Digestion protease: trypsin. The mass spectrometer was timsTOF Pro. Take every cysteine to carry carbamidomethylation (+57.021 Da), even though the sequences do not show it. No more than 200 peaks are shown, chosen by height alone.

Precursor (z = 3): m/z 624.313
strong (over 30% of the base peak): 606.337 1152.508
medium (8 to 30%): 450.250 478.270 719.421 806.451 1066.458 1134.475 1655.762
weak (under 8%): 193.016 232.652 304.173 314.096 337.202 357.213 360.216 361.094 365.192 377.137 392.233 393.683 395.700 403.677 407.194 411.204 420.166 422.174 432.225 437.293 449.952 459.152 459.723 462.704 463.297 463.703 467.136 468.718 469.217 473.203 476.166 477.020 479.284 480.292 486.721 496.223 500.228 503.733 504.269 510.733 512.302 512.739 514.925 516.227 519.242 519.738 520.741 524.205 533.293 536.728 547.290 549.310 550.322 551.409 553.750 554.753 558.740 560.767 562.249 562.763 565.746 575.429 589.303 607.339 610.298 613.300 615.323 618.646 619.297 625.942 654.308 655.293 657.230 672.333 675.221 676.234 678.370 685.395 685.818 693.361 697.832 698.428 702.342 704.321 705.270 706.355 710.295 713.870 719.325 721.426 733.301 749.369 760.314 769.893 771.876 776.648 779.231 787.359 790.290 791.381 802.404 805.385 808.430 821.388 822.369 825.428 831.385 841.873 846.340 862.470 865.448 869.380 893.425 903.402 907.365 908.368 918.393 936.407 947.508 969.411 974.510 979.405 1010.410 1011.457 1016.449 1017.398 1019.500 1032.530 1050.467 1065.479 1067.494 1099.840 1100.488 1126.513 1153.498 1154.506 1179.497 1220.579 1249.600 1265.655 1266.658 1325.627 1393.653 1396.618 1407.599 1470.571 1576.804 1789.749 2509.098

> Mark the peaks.
m/z 450.25: y3 +FQR
m/z 549.31: y4 +V
m/z 606.34: y5 +G
m/z 719.42: y6 +I
m/z 360.22: y6++
m/z 806.45: y7 +S
m/z 1393.65: y12
m/z 365.19: b3 +VQH
m/z 478.27: b4 +L
m/z 821.39: b7 +PMD
m/z 411.20: b7++
m/z 936.41: b8 +D
m/z 468.72: b8++
m/z 1065.48: b9 +E
m/z 1152.51: b10 +S
m/z 589.30: y5-NH3
m/z 1032.53: y9-H2O
m/z 1134.48: b10-H2O
m/z 702.34: b13-H2O++
m/z 337.20: a3
m/z 618.65: parent-NH3+++
m/z 357.21: internal-SIGV
m/z 432.23: internal-GVFQ
m/z 459.15: internal-PMDD
m/z 607.34: y5 isotope

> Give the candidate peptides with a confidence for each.
VQHLPMDDESIGVFQR (99%)

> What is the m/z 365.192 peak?
The annotation at m/z 365.192 is b3, which stands for the first 3 residues (VQH), charge 1+.

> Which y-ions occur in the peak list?
y3, y4, y5, y6, y7 and y12.

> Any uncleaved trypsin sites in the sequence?
Count: 0.

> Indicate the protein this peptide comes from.
Restriction modification system DNA specificity domain protein (Fjoh_4394, A5FBL2), residues 211 to 226.